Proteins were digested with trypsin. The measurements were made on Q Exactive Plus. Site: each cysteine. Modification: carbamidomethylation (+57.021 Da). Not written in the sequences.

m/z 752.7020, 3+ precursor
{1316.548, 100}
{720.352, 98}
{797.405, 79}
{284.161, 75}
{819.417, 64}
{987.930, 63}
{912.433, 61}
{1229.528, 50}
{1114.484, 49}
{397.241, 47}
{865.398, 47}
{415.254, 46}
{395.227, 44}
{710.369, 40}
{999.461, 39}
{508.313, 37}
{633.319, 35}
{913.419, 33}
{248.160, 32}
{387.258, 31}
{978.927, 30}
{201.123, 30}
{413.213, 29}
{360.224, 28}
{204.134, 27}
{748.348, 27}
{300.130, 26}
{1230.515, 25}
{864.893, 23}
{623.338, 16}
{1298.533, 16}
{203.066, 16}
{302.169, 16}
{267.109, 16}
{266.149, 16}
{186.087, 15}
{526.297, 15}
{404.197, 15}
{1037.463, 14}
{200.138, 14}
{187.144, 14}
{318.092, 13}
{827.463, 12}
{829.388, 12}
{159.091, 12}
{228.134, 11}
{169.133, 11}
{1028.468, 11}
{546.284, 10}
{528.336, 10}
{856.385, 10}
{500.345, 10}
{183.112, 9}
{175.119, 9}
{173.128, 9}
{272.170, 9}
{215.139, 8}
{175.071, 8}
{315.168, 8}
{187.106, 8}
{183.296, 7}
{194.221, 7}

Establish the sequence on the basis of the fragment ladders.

At charge 3+, a precursor m/z of 752.7020 gives a neutral mass of 2255.084 Da.

Starting from water plus a proton (19.018), the y series reads from the C-terminus:
y2 248.160: +229.142 = tentatively K + T, order unknown
y3 395.227: +147.067 = F
y4 508.313: +113.086 = L/I
y5 623.338: +115.025 = D
y6 710.369: +87.031 = S
y7 797.405: +87.036 = S
y8 912.433: +115.028 = D
y9 999.461: +87.028 = S
y10 1114.484: +115.023 = D
y11 1229.528: +115.044 = D
y12 1316.548: +87.020 = S
The whole peptide (MH+) lies 939.54 above the last y ion, matching a gap that this step does not resolve

Stepping through the b ions from the N-terminus, beginning from a proton (1.007):
b2 201.123: +200.116 = tentatively L/I + S, or T + V, order unknown
b3 302.169: +101.046 = T
b4 415.254: +113.085 = L/I
b5 528.336: +113.082 = L/I
b 827.463: +299.127 = a gap that this step does not resolve

From b 827.463, y 1316.548 and the neutral mass: 113.09 = L/I

Combined: [gap 200.116]TLL[gap 299.127]LSDDSDSSDLF[gap 229.142]. These steps give only the mass of each gap. L is written for L/I.

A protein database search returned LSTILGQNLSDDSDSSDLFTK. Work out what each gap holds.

200.116: LS, 200.116 by calculation
299.127: GQN, 299.123 by calculation
229.142: TK, 229.143 by calculation
The peptide's calculated mass is 2255.081 Da.

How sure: 99%
Peak labels:
mz,ion
1316.548,y12
797.405,y7
284.161,b3-H2O
912.433,y8
1229.528,y11
1114.484,y10
397.241,b4-H2O
865.398,y16++ isotope
415.254,b4
395.227,y3
710.369,y6
999.461,y9
508.313,y4
248.160,y2
387.258,a4
201.123,b2
413.213,int LGQN
300.130,int GQN
864.893,y16++
623.338,y5
1298.533,y12-H2O
203.066,int SD
302.169,b3
186.087,int GQ
200.138,int NL-CO
187.144,int TI-CO
318.092,int SDD
827.463,b8
228.134,int NL
528.336,b5
500.345,a5
183.112,b2-H2O
173.128,a2
215.139,int TI
175.071,int SS
315.168,int NLS